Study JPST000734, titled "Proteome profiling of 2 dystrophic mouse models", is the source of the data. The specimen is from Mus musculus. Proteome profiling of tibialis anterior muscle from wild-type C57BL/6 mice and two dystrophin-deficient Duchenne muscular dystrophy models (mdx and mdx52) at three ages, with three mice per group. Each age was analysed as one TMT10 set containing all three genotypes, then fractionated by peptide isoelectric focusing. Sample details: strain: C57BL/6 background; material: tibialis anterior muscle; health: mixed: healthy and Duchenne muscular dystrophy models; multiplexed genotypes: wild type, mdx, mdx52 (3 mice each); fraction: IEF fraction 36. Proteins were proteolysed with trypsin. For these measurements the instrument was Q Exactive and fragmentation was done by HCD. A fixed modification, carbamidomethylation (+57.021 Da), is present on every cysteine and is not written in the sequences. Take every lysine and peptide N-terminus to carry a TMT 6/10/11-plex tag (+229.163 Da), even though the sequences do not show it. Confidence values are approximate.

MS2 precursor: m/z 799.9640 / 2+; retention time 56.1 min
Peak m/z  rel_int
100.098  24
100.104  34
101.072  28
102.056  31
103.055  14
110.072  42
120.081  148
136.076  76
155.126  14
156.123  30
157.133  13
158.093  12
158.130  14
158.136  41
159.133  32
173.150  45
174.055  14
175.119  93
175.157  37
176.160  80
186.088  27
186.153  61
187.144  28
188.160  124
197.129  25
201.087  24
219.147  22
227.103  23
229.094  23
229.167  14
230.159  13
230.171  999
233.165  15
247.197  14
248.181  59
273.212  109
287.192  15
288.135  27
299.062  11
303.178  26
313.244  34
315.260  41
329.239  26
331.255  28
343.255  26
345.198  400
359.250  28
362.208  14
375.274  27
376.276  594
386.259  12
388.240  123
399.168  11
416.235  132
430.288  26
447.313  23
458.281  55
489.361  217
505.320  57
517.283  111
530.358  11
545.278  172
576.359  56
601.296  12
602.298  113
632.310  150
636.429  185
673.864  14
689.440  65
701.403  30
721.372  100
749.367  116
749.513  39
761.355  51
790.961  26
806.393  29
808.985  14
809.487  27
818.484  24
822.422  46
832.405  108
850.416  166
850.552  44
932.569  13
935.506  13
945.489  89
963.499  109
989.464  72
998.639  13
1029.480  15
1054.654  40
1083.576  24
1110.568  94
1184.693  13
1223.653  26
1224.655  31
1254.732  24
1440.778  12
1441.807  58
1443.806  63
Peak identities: 376.28 y1 +K; 489.36 y2 +I; 636.43 y3 +F; 749.51 y4 +I; 1054.65 y7 +GFT; 1254.73 y9 +AE; 345.20 b1 +D; 416.24 b2 +A; 545.28 b3 +E; 602.30 b4 +G; 749.37 b5 +F; 850.42 b6 +T; 963.50 b7 +I; 1110.57 b8 +F; 1223.65 b9 +I; 359.25 y1-NH3; 832.41 b6-H2O; 945.49 b7-H2O; 388.24 a2; 517.28 a3; 721.37 a5; 822.42 a6; 935.51 a7; 790.96 prec-H2O++; 201.09 internal-AE; 362.21 internal-FTI; 102.06 E immonium; 120.08 F immonium; 230.17 tag ion; 1224.66 b9 isotope
First choice: DAEGFTIFIK (99%)
Mods: only the fixed ones
Formula: C70[13C]8H121N13[15N]2O20
Calculated mass: 1597.9121 Da
Mass error: +0.8 ppm
Intensity explained: 64%
Cleavages seen: 9 of 9
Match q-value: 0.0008
Protein's organism: Mus musculus
Observed mass: 1597.913 Da
Order not shown by the fragments: none